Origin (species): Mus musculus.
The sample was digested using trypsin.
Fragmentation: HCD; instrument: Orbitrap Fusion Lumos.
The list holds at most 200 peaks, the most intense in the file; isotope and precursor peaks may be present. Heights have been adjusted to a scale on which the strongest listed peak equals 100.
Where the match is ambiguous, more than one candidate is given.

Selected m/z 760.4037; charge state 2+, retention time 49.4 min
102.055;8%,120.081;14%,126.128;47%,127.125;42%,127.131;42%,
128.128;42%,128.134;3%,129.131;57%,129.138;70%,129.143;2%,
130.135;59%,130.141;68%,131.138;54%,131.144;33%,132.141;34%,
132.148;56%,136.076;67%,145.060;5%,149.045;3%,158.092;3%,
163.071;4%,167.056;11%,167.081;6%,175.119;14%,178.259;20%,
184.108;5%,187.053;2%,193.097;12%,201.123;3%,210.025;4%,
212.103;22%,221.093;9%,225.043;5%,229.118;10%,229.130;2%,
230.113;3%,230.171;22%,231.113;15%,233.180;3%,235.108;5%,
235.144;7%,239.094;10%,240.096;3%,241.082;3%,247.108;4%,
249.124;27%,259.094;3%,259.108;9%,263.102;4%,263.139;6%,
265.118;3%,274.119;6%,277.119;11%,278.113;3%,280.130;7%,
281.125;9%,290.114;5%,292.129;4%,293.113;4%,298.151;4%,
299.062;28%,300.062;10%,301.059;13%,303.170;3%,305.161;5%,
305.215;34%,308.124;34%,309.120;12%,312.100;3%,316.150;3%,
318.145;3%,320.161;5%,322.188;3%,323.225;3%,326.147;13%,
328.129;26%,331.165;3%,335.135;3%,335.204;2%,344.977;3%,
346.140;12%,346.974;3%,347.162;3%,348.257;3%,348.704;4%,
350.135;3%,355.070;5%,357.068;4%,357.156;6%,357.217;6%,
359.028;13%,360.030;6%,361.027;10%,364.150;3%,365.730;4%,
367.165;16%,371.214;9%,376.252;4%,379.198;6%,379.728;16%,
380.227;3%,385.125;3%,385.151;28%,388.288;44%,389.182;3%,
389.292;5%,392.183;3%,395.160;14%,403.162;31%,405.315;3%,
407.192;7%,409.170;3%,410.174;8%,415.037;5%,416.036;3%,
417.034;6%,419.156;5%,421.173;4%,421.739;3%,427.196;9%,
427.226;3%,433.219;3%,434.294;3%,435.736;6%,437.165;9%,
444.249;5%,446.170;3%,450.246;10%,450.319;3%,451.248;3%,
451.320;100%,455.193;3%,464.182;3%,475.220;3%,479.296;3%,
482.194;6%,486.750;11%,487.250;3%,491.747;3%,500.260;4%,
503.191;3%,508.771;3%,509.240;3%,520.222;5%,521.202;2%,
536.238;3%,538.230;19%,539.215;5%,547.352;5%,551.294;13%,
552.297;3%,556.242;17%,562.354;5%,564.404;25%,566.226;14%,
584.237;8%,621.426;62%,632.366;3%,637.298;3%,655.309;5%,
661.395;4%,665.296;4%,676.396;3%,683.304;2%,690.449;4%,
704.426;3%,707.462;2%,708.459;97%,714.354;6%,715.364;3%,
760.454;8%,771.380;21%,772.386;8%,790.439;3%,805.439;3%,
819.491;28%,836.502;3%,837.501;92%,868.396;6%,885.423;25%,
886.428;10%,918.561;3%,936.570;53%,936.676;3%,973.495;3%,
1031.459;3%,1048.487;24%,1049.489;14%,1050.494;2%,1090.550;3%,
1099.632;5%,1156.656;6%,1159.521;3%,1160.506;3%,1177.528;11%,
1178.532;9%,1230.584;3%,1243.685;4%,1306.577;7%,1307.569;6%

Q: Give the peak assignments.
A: 451.32 y1, 564.40 y2, 621.43 y3, 708.46 y4, 837.50 y5, 936.57 y6, 1099.63 y7, 1156.66 y8, 1243.69 y9, 277.12 b2, 364.15 b3, 421.17 b4, 584.24 b5, 683.30 b6, 434.29 y1-17, 690.45 y4-18, 819.49 y5-18, 918.56 y6-18, 259.11 b2-18, 346.14 b3-18, 403.16 b4-18, 566.23 b5-18, 665.30 b6-18, 102.06 a1, 249.12 a2, 556.24 a5, 655.31 a6, 145.06 int(SG), 193.10 int(GY-28), 201.12 int(VE-28), 221.09 int(GY), 229.12 int(VE), 235.11 int(FS), 235.14 int(YV-28), 263.14 int(YV), 274.12 int(FSG-18), 290.11 int(SGY-18), 292.13 int(FSG), 308.12 int(SGY), 316.15 int(VES), 320.16 int(GYV), 392.18 int(YVE), 407.19 int(SGYV), 455.19 int(FSGY), 120.08 imm(F), 136.08 imm(Y), 305.22 whole tag, 126.13 reporter, 127.13 reporter, 127.13 reporter, 128.13 reporter, 128.13 reporter, 129.13 reporter, 129.14 reporter, 129.14 reporter, 130.14 reporter, 130.14 reporter, 131.14 reporter, 131.14 reporter, 132.14 reporter, 132.15 reporter

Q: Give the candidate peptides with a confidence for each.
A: EFSGYVESGLK(tmtpro)
Match probability: 99%

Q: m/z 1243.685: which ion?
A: The peak at m/z 1243.685 is y9: the last 9 residues (SGYVESGLK), charge 1+.

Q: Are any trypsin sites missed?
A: No missed sites.

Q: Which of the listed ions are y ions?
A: y1, y2, y3, y4, y5, y6, y7, y8 and y9.